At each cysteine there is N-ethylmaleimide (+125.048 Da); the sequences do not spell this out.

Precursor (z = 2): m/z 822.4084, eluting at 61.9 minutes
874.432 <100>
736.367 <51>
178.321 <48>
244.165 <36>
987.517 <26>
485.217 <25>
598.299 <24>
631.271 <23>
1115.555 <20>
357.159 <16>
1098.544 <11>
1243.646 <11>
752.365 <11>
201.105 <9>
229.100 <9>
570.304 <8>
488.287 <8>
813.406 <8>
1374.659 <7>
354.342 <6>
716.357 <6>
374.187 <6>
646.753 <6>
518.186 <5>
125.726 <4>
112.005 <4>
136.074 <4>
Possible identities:
1) ATPMQQLPSSDMLPK: firm
PTMs: none
Elemental formula: C70H118N18O23S2
Mass error: -2.2 ppm
Explained intensity: 80%
From protein: [histone H3]-trimethyl-L-lysine(9) demethylase (FGENESH: predicted gene_4.59, A0A0K3CCW9)
Residues: 86-100
Order taken from the database: A1-T2, P8-D11, M12-L13, P14-K15
Matched peaks: 201.105 = internal PM-CO, 229.100 = internal PM, 244.165 = y2, 357.159 = internal PMQ, 485.217 = internal PMQQ, 488.287 = y4, 598.299 = internal PMQQL, 631.271 = internal PSSDML, 736.367 = y13^2, 752.365 = b7-H2O, 813.406 = precursor-H2O^2, 874.432 = y8, 987.517 = y9, 1098.544 = y10-NH3, 1115.555 = y10, 1243.646 = y11, 1374.659 = y12

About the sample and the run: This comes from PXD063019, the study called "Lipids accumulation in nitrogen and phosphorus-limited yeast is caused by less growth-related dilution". Species in the dataset: Yarrowia lipolytica and Rhodotorula toruloides. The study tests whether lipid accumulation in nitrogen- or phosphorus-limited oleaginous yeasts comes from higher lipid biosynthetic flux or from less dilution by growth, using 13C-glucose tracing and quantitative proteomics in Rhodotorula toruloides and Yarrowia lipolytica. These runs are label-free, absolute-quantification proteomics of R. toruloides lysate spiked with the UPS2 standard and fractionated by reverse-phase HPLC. The enzyme used for digestion was trypsin. The data were collected using HCD fragmentation.